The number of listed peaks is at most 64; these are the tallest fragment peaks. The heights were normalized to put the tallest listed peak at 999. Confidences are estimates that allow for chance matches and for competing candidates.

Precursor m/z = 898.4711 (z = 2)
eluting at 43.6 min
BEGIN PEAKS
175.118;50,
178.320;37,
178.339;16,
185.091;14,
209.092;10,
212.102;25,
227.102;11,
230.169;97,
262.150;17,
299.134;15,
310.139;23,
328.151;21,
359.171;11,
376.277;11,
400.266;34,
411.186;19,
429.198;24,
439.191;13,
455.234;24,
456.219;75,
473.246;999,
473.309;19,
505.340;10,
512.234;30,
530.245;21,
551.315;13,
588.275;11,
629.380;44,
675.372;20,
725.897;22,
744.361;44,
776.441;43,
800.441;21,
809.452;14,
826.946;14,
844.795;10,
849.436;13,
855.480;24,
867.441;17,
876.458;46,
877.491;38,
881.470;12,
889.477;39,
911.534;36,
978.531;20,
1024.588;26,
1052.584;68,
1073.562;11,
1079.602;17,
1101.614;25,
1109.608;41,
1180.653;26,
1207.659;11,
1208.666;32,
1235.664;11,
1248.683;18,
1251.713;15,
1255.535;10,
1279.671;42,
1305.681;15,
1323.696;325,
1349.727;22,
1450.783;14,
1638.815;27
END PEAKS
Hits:
#1 (+42.01)-TTTTTFK(+229.16)GVDPNSR: confident
Mods: acetylation on the N-terminus and a TMT 6/10/11-plex tag on K7 | Precursor mass error: -2.1 ppm | Intensity explained: 76% | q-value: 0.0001 | Source protein: Jupiter microtubule associated homolog 1 (JPT1, Q9UK76) | Location: 2-15 | Taxon: Homo sapiens | Measured neutral mass: 1794.928 Da
Annotated peaks: [(175.118, "y1"), (212.102, "PN internal"), (227.102, "b2-18"), (230.169, "whole tag"), (262.150, "y2"), (299.134, "PNS internal"), (328.151, "b3-18"), (359.171, "y3-17"), (429.198, "b4-18"), (455.234, "y4-18"), (456.219, "y4-17"), (473.246, "y4"), (530.245, "b5-18"), (551.315, "y8(2+)"), (588.275, "y5"), (629.380, "K(+229.16)GVD internal"), (675.372, "y10(2+)"), (725.897, "y11(2+)"), (744.361, "y7"), (826.946, "y13(2+)"), (889.477, "precursor-18(2+)"), (1024.588, "a7"), (1052.584, "b7"), (1101.614, "y8"), (1109.608, "b8"), (1208.666, "b9"), (1248.683, "y9"), (1305.681, "b10-18"), (1323.696, "b10"), (1349.727, "y10"), (1450.783, "y11")]

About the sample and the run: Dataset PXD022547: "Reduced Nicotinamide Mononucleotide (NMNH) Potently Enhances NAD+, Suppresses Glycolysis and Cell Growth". The biological source of the sample is Homo sapiens. Recorded for this sample: material: cultured cells. The sample was digested using trypsin. Spectra were recorded on Orbitrap Fusion Lumos using HCD fragmentation.